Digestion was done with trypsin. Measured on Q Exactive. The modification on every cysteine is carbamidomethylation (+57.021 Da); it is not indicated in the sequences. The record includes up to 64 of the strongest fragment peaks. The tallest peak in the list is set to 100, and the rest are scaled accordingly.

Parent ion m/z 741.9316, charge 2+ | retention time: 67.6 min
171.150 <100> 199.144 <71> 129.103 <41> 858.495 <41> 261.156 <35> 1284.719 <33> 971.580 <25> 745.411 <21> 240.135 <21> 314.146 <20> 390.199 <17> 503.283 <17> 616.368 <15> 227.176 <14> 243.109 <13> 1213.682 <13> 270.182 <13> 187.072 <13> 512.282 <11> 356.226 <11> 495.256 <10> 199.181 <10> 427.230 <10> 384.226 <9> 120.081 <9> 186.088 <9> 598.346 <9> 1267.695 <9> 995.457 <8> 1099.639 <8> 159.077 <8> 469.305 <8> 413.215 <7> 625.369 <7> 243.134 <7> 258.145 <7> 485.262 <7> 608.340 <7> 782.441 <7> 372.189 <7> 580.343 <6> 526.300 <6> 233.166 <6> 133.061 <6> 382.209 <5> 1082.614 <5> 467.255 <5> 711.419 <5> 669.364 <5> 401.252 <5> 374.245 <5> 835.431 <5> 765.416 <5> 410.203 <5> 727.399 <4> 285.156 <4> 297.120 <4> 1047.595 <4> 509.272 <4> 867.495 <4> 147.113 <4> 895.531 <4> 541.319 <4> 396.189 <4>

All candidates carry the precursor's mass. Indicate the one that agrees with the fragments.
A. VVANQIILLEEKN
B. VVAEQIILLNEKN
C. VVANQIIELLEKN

Which one? C, VVANQIIELLEKN.

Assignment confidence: very high, 99%
Ions assigned: y(1) at 133.061 | a(2) at 171.150 | int AN at 186.088 | b(2) at 199.144 | int II-CO at 199.181 | int II at 227.176 | int EK-H2O at 240.135 | int NQ at 243.109 | int IE at 243.134 | int EK at 258.145 | y(2) at 261.156 | b(3) at 270.182 | int VAN at 285.156 | int ANQ at 314.146 | a(4) at 356.226 | y(3)-H2O at 372.189 | b(4) at 384.226 | y(3) at 390.199 | int VANQ at 413.215 | int ANQI at 427.230 | int IIEL at 469.305 | int ELLE at 485.262 | b(5)-NH3 at 495.256 | y(4) at 503.283 | b(5) at 512.282 | y(9)-H2O²⁺ at 541.319 | b(6)-NH3 at 608.340 | y(5) at 616.368 | b(6) at 625.369 | y(6)-H2O at 727.399 | y(6) at 745.411 | y(7) at 858.495 | b(8) at 867.495 | y(8) at 971.580 | y(9)-NH3 at 1082.614 | y(9) at 1099.639 | y(10) at 1213.682 | y(11)-NH3 at 1267.695 | y(11) at 1284.719